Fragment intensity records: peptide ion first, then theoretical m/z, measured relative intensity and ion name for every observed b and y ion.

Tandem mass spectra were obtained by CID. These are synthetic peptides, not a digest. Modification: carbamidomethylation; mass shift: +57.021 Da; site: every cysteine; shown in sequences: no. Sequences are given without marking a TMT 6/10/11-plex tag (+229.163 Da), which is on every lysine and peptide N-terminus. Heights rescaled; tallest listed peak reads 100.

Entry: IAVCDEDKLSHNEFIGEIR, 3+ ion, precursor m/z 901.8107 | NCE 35
288.203	12	y2
343.254	15	b1
414.291	12	b2
432.235	1	y7²⁺
474.267	6	y4
489.256	1	y8²⁺
513.360	12	b3
557.786	3	y9²⁺
587.351	3	y5
657.844	10	y11²⁺
673.390	94	b4
695.376	18	b8²⁺
751.918	15	b9²⁺
788.417	40	b5
795.434	10	b10²⁺
863.964	12	b11²⁺
893.986	10	y13²⁺
917.460	9	b6
920.985	6	b12²⁺
958.507	100	y14²⁺
977.505	13	y8
1016.021	4	y15²⁺
1032.487	46	b7
1059.041	6	b14²⁺
1096.036	6	y16²⁺
1114.564	12	y9
1115.583	21	b15²⁺
1144.093	3	b16²⁺
1145.570	7	y17²⁺
1181.089	37	y18²⁺
1201.596	21	y10
1208.615	51	b17²⁺
1265.157	25	b18²⁺
1314.680	9	y11
1389.745	1	b8
1502.829	3	b9
1671.938	1	y12

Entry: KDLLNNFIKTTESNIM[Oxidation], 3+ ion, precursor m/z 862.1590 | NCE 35
279.137	6	y2
351.731	24	b2²⁺
408.273	6	b3²⁺
464.815	9	b4²⁺
480.212	3	y4
521.837	6	b5²⁺
578.858	21	b6²⁺
587.428	3	b1
652.392	42	b7²⁺
702.455	33	b2
708.934	39	b8²⁺
710.303	6	y6
771.905	3	y11²⁺
811.350	6	y7
815.539	6	b3
828.927	18	y12²⁺
887.563	64	b9²⁺
928.623	12	b4
938.087	24	b10²⁺
988.611	21	b11²⁺
1042.666	6	b5
1053.132	67	b12²⁺
1096.648	24	b13²⁺
1153.670	100	b14²⁺
1156.709	6	b6
1168.608	15	y8
1210.212	64	b15²⁺
1281.692	6	y9
1416.861	3	b8

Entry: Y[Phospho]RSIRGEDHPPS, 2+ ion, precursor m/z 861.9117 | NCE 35
300.155	29	y3
341.146	2	y6²⁺
437.214	35	y4
473.200	2	b1
552.241	4	y5
586.295	1	b7²⁺
629.301	4	b2
643.808	20	b8²⁺
712.338	44	b9²⁺
716.333	2	b3
738.305	12	y7
760.864	18	b10²⁺
809.390	16	b11²⁺
829.417	17	b4
894.406	2	y8
985.518	8	b5
1007.490	2	y9
1042.540	1	b6
1094.522	2	y10
1171.582	8	b7
1250.624	1	y11
1286.609	100	b8
1423.668	23	b9

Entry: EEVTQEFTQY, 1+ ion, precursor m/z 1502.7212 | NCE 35
488.255	16	b2
587.324	22	b3
687.298	2	y5
688.371	18	b4
815.357	2	y6
816.430	38	b5
945.473	100	b6
1092.541	92	b7
1193.589	58	b8
1321.647	97	b9